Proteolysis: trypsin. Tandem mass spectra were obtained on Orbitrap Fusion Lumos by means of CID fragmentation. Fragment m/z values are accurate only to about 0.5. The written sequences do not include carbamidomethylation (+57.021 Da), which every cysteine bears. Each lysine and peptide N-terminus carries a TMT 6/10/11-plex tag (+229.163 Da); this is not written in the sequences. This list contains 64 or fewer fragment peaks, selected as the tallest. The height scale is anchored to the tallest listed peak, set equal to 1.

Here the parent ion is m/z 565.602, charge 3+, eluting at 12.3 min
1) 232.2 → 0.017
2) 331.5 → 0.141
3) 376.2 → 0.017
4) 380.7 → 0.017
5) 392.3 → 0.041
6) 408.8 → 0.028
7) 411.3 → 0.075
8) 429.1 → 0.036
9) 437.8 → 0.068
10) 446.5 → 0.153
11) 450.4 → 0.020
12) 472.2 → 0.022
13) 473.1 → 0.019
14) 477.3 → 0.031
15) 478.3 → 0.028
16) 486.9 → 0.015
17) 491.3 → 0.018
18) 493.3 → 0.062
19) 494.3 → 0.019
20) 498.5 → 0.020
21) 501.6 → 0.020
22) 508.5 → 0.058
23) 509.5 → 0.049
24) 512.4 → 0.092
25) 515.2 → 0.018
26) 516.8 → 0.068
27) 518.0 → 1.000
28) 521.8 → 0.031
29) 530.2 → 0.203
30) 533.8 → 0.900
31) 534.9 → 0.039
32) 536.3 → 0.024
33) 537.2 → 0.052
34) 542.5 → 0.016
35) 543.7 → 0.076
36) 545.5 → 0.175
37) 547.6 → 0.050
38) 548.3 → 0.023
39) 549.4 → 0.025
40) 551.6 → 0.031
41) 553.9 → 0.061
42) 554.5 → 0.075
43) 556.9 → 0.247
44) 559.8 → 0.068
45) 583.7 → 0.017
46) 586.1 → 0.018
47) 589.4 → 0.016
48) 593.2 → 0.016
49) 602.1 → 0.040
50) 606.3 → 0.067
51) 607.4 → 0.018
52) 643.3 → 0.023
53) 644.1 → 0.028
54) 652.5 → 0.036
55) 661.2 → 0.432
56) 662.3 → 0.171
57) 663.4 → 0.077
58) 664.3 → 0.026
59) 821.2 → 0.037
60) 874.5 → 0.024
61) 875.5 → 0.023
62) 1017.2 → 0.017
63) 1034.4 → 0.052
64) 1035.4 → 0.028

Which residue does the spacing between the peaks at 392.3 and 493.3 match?
Taking the difference yields 101.0, in agreement with threonine (T), residue mass 101.0.

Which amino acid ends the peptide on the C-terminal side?
Arginine (R).

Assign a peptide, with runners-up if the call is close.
{"TFQGPNCPATCGR": "almost certain, 99%"}

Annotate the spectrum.
392.3 y3, 493.3 y4, 661.2 y6, 331.5 y6++, 411.3 y7++, 516.8 y9++, 545.5 y10++, 606.3 b3, 874.5 b6, 437.8 b6++, 1034.4 b7, 518.0 b7++, 652.5 b10++, 494.3 y4 isotope, 607.4 b3 isotope, 662.3 y6 isotope, 1035.4 b7 isotope

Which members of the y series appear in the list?
y3, y4, y6, y7, y9 and y10.

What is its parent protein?
Angio-associated migratory cell protein (Aamp, J3QN89), residues 212 to 224.